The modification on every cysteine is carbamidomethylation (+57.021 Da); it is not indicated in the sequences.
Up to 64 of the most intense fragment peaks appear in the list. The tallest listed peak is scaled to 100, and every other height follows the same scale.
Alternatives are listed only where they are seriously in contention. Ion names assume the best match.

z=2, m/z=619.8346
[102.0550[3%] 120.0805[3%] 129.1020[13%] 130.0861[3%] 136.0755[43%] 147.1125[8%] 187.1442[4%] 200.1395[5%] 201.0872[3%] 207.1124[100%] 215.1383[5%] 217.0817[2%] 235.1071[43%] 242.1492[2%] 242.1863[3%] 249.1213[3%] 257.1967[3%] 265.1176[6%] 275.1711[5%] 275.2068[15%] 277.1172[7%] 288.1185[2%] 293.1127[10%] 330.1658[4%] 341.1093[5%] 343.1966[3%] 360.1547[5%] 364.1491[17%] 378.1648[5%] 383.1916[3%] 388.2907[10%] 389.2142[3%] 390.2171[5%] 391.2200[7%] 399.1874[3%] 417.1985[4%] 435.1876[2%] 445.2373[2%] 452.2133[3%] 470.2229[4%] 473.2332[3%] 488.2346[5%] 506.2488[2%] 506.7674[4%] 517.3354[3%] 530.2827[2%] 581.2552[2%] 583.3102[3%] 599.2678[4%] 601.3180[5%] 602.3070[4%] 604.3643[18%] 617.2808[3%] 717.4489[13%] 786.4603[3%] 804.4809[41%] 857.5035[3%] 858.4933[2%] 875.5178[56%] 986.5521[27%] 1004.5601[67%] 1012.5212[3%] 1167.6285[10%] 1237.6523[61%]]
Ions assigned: 102.0550 [immonium E] | 129.1020 [y1-H2O] | 130.0861 [y1-NH3] | 136.0755 [immonium Y] | 147.1125 [y1] | 201.0872 [EA internal] | 207.1124 [a2] | 217.0817 [SE internal] | 235.1071 [b2] | 242.1863 [IK internal] | 257.1967 [y2-H2O] | 265.1176 [YE-CO internal] | 275.2068 [y2] | 288.1185 [EAS internal] | 293.1127 [YE internal] | 330.1658 [LSE internal] | 364.1491 [b3] | 388.2907 [y3] | 417.1985 [SLSE internal] | 435.1876 [b4] | 517.3354 [y4] | 604.3643 [y5] | 717.4489 [y6] | 804.4809 [y7] | 857.5035 [y8-H2O] | 858.4933 [y8-NH3] | 875.5178 [y8] | 986.5521 [y9-H2O] | 1004.5601 [y9] | 1167.6285 [y10]
Putative IDs:
* AYEASLSEIKK: very strong
Chemical formula: C55H91N13O19
Precursor mass error: -0.6 ppm
Matched intensity: 74%
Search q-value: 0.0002
Measured neutral mass: 1237.655 Da
Order not shown by the fragments: none

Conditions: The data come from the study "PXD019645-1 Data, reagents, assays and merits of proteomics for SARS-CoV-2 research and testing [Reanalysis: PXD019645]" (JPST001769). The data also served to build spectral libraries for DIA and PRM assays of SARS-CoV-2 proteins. Protease for the digest: trypsin. Measurements were performed with Orbitrap Fusion Lumos as the instrument.